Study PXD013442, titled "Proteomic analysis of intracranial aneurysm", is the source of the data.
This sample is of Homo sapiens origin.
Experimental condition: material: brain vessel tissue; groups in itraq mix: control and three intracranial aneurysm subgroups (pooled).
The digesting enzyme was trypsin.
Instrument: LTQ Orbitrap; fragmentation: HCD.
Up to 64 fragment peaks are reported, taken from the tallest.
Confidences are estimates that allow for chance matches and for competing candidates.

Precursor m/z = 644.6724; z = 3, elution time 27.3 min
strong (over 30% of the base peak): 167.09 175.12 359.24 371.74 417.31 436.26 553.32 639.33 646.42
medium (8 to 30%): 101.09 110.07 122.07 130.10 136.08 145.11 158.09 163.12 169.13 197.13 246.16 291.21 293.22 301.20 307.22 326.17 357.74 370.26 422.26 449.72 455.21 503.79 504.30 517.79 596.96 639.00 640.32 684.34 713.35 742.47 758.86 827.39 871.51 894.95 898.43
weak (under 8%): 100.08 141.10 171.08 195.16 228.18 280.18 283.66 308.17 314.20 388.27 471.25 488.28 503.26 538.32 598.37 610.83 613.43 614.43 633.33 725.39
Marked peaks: imm(H) 110.07 | imm(Y) 136.08 | cleaved tag 145.11 | y1-NH3 158.09 | int. PV-CO 169.13 | y1 175.12 | int. PV 197.13 | y2 246.16 | int. H[+57.0215]L-CO 280.18 | b3^2 307.22 | int. H[+57.0215]L 308.17 | int. PVE 326.17 | y3 359.24 | b4^2 371.74 | b1 417.31 | b5^2 436.26 | y7^2 449.72 | int. PVEE 455.21 | b6^2 517.79 | y4 553.32 | b3 613.43 | precursor-NH3^3 639.00 | precursor-NH3^3 iso1 639.33 | y5 713.35 | b4 742.47 | y6 827.39 | b5 871.51 | y7 898.43
Top hit: [+144.1021]-K[+144.1021]PVEEYANC[+57.0215]H[+57.0215]LAR - 0.90
Mods: an iTRAQ 4-plex tag on the N-terminus, an iTRAQ 4-plex tag on K1, carbamidomethylation on C9 and carbamidomethylation on H10
Elemental formula: C78[13C]6H134N24[15N]2O24S
Calculated monoisotopic mass: 1930.9927 Da
Error: +1.4 ppm
Bonds covered: 11 of 12
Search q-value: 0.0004
Protein: Serotransferrin (TF, P02787)
Location: 588-600
Taxon: Homo sapiens
Order not fixed by the main ion series: P2-V3